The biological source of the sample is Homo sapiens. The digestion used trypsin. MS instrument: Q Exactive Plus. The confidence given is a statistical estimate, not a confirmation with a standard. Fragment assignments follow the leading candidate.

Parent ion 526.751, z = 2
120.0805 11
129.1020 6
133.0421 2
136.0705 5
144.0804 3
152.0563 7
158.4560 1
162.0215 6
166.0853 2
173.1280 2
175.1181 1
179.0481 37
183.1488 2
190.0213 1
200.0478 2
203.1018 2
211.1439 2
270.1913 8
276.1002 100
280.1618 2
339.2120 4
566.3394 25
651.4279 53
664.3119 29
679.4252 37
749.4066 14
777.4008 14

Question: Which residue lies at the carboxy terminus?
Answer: Residue: cysteine (C).

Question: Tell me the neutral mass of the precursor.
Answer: With 1.00728 as the proton mass, (m/z − 1.00728) × 2 = 1051.487 Da.

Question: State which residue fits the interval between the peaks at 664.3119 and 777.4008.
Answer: The distance between the peaks is 113.0889, which fits the residue mass of leucine or isoleucine (L/I), 113.0841.

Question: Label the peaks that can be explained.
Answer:
* 179.05 = y1 +C(cam)
* 276.10 = y2 +P
* 270.19 = b2 +RL
* 664.31 = b5 +S(ph)LN
* 777.40 = b6 +L
* 339.21 = b3-H3PO4
* 566.34 = b5-H3PO4
* 679.43 = b6-H3PO4
* 749.41 = a6
* 183.15 = internal LP-CO
* 211.14 = internal LP
* 133.04 = imm C(cam)

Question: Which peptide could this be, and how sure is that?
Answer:
- RLS(ph)LNLPC(cam) - almost certain

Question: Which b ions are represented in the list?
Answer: b2, b5 and b6.

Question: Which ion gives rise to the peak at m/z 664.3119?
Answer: The identity of the m/z 664.3119 peak is b5: the first 5 residues (RLSLN), charge 1+.

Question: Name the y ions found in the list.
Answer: y1 and y2.

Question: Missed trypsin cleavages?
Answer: 1, C-terminal to R1.